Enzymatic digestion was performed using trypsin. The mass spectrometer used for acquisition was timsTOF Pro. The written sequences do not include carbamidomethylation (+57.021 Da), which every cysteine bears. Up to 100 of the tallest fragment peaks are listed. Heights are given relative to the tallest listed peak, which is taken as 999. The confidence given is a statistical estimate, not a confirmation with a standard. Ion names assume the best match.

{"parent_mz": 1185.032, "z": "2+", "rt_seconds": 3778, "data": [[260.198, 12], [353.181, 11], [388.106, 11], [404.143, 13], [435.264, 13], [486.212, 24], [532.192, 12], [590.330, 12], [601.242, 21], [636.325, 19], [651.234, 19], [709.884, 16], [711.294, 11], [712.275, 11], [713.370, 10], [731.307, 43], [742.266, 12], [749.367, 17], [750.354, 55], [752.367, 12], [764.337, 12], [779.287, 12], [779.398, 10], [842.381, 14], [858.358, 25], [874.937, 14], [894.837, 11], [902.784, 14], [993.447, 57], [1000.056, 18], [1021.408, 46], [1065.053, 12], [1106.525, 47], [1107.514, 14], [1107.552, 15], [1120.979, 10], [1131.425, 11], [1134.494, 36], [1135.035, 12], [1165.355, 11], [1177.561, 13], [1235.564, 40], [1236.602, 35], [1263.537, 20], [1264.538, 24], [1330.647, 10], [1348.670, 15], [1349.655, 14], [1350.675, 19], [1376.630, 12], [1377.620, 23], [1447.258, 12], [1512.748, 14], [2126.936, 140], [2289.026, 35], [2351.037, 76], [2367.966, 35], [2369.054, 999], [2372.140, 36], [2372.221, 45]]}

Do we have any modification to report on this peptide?
Nope.

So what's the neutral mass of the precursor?
M = (m/z − 1.00728) × 2 = 2368.049 Da.

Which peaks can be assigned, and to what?
260.198 -> y2, 353.181 -> b3-H2O, 404.143 -> internal NSDS, 486.212 -> b4, 601.242 -> b5, 636.325 -> y6, 711.294 -> b6-H2O, 712.275 -> b6-NH3, 750.354 -> y7, 858.358 -> b7, 993.447 -> y9, 1021.408 -> b8, 1106.525 -> y10, 1134.494 -> b9, 1235.564 -> y11, 1263.537 -> b10, 1264.538 -> b10 isotope, 1330.647 -> y12-H2O, 1348.670 -> y12, 1376.630 -> b11, 2126.936 -> y18, 2369.054 -> p

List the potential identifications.
ELQDDQEYLELDQNSDSSLK
Estimated probability: 99%

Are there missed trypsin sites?
Zero missed sites.

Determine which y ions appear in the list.
y2, y6, y7, y9, y10, y11, y12 and y18.